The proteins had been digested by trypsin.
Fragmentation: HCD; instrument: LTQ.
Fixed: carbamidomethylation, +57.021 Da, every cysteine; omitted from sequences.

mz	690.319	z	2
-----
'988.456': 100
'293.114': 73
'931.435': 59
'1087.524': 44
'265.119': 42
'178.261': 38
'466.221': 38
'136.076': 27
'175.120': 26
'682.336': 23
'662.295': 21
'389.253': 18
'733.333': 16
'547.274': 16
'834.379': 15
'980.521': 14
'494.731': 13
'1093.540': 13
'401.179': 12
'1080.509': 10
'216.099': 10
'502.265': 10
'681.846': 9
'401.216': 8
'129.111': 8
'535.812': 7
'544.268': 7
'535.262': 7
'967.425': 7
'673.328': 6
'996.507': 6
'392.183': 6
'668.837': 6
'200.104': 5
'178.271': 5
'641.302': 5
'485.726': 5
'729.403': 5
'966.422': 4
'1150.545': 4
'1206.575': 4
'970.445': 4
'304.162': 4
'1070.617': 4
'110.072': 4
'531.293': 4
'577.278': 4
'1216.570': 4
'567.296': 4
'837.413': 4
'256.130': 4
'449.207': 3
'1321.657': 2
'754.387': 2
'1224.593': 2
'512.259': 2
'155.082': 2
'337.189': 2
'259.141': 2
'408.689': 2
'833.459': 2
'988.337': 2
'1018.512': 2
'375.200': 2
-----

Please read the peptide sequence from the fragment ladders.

The precursor ion (m/z 690.319, charge 2+) has a neutral mass of 1378.623 Da.

The y ions, taken from the C-terminus, build up from water plus a proton (19.018):
y1 175.120: +156.102 = R
y2 304.162: +129.042 = E
y3 401.216: +97.054 = P
y4 502.265: +101.049 = T
y5 662.295: +160.030 = C(+57.02)
y6 733.333: +71.038 = A
y7 834.379: +101.046 = T
y8 931.435: +97.056 = P
y9 988.456: +57.021 = G
y10 1087.524: +99.068 = V
y11 1216.570: +129.046 = E
Last y -> MH+ (whole peptide): 163.06 = Y

b series, read from the N-terminus, beginning at a proton (1.007):
b2 293.114: +292.107 = tentatively E + Y, order unknown
b3 392.183: +99.069 = V
b4 449.207: +57.024 = G

Matched peptide: YEVGPTACTPER. Calculated mass: 1378.619 Da.

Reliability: 0.99
Peak annotations:
988.456: y9
293.114: b2
931.435: y8
1087.524: y10
265.119: a2
466.221: y8^2
136.076: Imm-Y
175.120: y1
662.295: y5
733.333: y6
834.379: y7
494.731: y9^2
502.265: y4
401.216: y3
544.268: y10^2
535.262: y10-18^2
392.183: b3
485.726: y9-18^2
970.445: y9-18
304.162: y2
1216.570: y11
256.130: int GPT
449.207: b4
155.082: int GP
408.689: y7-18^2